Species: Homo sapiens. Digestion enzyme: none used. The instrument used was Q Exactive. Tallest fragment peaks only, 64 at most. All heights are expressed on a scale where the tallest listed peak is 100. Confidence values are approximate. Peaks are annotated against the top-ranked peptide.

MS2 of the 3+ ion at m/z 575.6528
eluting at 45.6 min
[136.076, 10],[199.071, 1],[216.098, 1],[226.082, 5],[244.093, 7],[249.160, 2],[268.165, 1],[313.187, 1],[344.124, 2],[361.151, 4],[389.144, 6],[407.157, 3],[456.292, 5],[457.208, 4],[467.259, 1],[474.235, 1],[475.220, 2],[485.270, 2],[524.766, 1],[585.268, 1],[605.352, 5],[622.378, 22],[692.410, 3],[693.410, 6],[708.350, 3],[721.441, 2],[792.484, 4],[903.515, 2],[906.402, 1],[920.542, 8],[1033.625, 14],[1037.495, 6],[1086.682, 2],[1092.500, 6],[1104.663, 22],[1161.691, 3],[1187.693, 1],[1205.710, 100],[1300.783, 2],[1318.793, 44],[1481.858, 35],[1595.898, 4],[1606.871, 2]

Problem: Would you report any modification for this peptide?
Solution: No modification to report.

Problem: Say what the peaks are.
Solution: 622.378 y5+; 721.441 y6+; 792.484 y7+; 920.542 y8+; 1033.625 y9+; 1104.663 y10+; 1205.710 y11+; 1318.793 y12+; 1481.858 y13+; 1595.898 y14+; 244.093 b2+; 407.157 b3+; 605.352 y5-NH3+; 903.515 y8-NH3+; 1187.693 y11-H2O+; 1300.783 y12-H2O+; 226.082 b2-H2O+; 389.144 b3-H2O+; 216.098 a2+; 268.165 int(AVP); 313.187 int(ALQ); 136.076 imm. Y

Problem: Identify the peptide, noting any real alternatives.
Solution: ENYITALQAVPPRPR (high, 99%)

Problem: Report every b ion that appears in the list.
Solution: b2 and b3.

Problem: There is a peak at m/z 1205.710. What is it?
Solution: m/z 1205.710: y11+, the last 11 residues (TALQAVPPRPR), charge 1+.